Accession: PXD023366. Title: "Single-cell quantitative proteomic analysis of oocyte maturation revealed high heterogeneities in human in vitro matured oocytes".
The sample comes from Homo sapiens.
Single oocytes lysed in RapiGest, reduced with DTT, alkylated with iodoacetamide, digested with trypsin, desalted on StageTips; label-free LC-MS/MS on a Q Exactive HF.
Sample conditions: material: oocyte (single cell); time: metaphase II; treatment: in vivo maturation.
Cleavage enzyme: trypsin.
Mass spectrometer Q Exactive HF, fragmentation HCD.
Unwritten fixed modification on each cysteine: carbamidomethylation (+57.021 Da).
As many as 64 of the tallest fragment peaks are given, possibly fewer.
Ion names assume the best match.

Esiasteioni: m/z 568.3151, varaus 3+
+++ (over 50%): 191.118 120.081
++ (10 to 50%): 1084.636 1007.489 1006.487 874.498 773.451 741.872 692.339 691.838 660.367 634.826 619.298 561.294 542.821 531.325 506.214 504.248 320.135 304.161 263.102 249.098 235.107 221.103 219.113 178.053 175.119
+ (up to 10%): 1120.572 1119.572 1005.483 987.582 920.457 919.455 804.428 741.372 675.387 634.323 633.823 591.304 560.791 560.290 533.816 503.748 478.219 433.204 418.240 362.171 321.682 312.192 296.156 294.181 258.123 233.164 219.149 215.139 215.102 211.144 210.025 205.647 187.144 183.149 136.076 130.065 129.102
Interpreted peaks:
619.298: b5
249.098: b2
506.214: b4
660.367: y5
874.498: y7
320.135: b3
175.119: y1
542.821: y9²⁺
773.451: y6
531.325: y4
221.103: a2
1084.636: y9
478.219: a4
418.240: y3
987.582: y8
533.816: y9-H2O²⁺
321.682: y5-H2O²⁺
294.181: internal-PLT-H2O
591.304: a5
312.192: internal-PLT
Match: (pyro)-QHAWLPLTIEIKDR
Estimated confidence: very strong, 99%
Competing matches: none found
PTMs: cyclisation to pyroglutamate on the N-terminus; Chemical formula: C79H123N21O21; Theoretical neutral mass: 1701.9202 Da; Intensity explained: 34%; Cleavages seen: 11 of 13; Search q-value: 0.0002; Source protein: T-cell leukemia/lymphoma protein 1A (TCL1A, P56279); Taxon: Homo sapiens; Measured neutral mass: 1701.923 Da; Residues the ladder does not order: Q1-H2, K12-D13